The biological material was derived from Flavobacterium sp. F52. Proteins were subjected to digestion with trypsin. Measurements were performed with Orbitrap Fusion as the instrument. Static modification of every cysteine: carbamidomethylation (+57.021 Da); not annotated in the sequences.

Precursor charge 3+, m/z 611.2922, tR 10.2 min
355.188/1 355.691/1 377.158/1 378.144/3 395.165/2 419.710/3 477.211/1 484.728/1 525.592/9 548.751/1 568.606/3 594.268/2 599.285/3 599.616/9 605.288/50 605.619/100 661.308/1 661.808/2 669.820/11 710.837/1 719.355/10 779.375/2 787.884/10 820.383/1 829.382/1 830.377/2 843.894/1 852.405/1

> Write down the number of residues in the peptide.
It has 14 residues.

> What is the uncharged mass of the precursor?
1830.855 Da. Working: subtract the proton mass 1.00728 from the m/z, then multiply by 3.

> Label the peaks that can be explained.
- 355.188: y5++
- 419.710: y6++
- 548.751: y8++
- 669.820: y10++
- 719.355: y11++
- 787.884: y12++
- 525.592: y12+++
- 852.405: y13++
- 568.606: y13+++
- 395.165: b3+
- 829.382: b13++
- 661.308: y10-NH3++
- 710.837: y11-NH3++
- 779.375: y12-NH3++
- 843.894: y13-NH3++
- 377.158: b3-H2O+
- 477.211: b4-NH3+
- 605.288: prec-H2O+++
- 605.619: prec-NH3+++
- 661.808: y10-NH3++ M+1

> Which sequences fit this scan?
QEHVNKEEENYTRR
Chance of being right: 0.99